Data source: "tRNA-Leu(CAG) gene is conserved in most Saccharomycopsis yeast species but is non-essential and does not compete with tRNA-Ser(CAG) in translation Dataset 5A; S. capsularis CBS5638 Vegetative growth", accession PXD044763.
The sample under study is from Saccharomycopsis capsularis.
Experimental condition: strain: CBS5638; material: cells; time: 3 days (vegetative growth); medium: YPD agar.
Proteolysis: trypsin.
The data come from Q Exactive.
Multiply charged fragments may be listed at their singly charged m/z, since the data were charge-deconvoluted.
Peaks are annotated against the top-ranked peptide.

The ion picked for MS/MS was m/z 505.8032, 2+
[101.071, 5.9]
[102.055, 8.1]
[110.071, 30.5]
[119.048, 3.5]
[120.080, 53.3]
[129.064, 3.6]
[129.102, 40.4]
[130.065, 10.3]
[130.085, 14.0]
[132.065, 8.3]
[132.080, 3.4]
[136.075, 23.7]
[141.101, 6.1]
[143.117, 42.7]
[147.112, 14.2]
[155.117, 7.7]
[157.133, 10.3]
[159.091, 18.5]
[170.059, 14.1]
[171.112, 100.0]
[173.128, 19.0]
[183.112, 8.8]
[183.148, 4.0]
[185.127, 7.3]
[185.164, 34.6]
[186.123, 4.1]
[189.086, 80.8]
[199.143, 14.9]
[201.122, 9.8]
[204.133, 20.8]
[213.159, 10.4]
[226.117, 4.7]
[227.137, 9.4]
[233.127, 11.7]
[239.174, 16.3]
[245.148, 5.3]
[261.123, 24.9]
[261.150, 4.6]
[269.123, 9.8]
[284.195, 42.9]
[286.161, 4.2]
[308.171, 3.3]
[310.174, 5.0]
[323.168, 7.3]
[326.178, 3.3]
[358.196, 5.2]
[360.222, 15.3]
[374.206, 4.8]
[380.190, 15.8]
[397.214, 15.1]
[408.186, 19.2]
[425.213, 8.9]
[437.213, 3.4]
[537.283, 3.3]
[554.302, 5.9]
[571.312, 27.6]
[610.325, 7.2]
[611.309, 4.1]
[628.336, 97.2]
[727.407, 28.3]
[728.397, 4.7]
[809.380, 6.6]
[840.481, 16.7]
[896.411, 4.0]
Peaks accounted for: 147.112 (y1 +K) | 204.133 (y2 +G) | 360.222 (y4 +GV) | 571.312 (y6 +PN) | 286.161 (y6^2) | 628.336 (y7 +G) | 727.407 (y8 +V) | 840.481 (y9 +L) | 171.112 (b2 +VA) | 284.195 (b3 +L) | 129.102 (y1-H2O) | 130.085 (y1-NH3) | 186.123 (y2-H2O) | 611.309 (y7-NH3) | 143.117 (a2) | 157.133 (int(AL-CO)) | 185.127 (int(AL)) | 185.164 (int(LV-CO)) | 213.159 (int(LV)) | 269.123 (int(GPN)) | 425.213 (int(PNGVG))
Sequence: VALVGPNGVGK - 0.99
Molecular formula: C45H79N13O13
Monoisotopic mass: 1009.5920 Da
Precursor mass error: -0.2 ppm
Bond coverage: 7 of 10
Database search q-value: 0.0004
Protein match: ATP-binding cassette family ATPase (DASC09_045850, A0AAV5QRS6)
Protein positions: 410-420
Precursor neutral mass: 1009.592 Da